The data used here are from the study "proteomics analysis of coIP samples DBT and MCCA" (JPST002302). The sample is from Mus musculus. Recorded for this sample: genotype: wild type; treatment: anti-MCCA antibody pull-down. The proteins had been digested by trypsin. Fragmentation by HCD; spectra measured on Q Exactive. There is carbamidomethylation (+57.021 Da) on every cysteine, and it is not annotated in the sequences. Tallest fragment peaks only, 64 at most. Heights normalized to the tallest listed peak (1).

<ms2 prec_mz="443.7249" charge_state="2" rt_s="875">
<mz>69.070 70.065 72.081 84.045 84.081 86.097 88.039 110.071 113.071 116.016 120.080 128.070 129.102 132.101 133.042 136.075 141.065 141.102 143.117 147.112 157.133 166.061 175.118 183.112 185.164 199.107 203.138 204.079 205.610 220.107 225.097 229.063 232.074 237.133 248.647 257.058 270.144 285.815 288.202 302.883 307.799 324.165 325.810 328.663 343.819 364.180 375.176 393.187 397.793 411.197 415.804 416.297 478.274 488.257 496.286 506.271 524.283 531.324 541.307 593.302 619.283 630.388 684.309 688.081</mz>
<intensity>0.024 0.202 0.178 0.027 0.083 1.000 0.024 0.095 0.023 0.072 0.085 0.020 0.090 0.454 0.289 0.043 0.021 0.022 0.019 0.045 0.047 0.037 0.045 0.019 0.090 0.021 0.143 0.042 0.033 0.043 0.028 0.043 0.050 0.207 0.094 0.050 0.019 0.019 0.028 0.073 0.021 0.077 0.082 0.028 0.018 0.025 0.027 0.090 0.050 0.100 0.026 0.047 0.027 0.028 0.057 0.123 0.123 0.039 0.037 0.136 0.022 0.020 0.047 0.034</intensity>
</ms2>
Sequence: VHSSICAL [0.99]
Modifications: only the fixed ones
Mass error: -2.9 ppm
Explained intensity: 59%
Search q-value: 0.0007
Protein match: Laforin (Epm2a, Q9WUA5)
Position in protein: 323-330
Observed mass: 885.435 Da
What each peak is:
| m/z | ion |
|---|---|
| 132.101 | y1 |
| 203.138 | y2 |
| 237.133 | b2 |
| 324.165 | b3 |
| 411.197 | b4 |
| 524.283 | b5 |
| 684.309 | b6 |
| 393.187 | b4-H2O |
| 506.271 | b5-H2O |
| 496.286 | a5 |
| 204.079 | internal CA-CO |
| 225.097 | internal HS |
| 232.074 | internal CA |
| 72.081 | immonium V |
| 86.097 | immonium L/I |
| 110.071 | immonium H |
| 133.042 | immonium C(cam) |